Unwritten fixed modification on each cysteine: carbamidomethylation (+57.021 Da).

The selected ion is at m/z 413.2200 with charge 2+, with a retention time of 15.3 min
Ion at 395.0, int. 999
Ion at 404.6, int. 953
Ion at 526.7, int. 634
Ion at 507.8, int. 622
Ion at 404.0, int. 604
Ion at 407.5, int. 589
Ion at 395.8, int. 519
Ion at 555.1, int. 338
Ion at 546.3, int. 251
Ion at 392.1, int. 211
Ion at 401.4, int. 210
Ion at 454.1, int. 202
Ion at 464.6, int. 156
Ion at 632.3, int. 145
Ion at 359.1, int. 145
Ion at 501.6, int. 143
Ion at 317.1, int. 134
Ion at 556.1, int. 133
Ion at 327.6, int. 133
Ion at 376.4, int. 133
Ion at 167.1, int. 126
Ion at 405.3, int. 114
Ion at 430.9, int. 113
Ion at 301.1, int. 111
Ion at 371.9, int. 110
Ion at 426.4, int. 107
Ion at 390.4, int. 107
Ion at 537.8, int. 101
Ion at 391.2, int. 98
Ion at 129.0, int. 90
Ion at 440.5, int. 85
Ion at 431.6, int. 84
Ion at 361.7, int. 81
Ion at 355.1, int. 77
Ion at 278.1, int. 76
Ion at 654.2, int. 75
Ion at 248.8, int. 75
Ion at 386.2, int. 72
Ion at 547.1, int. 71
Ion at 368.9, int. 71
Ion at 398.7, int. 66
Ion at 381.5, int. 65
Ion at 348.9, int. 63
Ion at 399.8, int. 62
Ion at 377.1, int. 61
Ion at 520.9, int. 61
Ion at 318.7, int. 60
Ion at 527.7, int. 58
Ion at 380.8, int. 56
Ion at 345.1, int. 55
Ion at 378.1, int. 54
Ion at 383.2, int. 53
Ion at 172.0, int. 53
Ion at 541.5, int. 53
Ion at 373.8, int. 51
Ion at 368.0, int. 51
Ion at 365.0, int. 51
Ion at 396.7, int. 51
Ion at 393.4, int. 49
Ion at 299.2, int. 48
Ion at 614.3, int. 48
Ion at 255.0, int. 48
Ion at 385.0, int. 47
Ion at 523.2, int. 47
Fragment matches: 172.0 [b2], 299.2 [y3-H2O], 317.1 [y3], 327.6 [y6 2+], 355.1 [b4-NH3], 371.9 [b4], 404.0 [precursor-H2O 2+], 454.1 [y4], 555.1 [y5], 556.1 [y5 isotope], 654.2 [y6]
ID: GNVTHAAR
Confidence: 90%
Molecular formula: C33H56N14O11
Theoretical neutral mass: 824.4253 Da
Precursor error: +0.2 ppm
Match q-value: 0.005
Protein: Transcriptional regulatory protein QseF (qseF, P0AFU5)
Species: Escherichia coli
Precursor neutral mass: 824.425 Da
Residues the ladder does not order: G1-N2, A6-R8

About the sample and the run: Source organism: Escherichia coli. Sample details: method: C18 nanoLC, Orbitrap Fusion Lumos, positive mode, DDA CID. Digest: trypsin. The data were collected using CID fragmentation. Fragment m/z values are accurate only to about 0.5.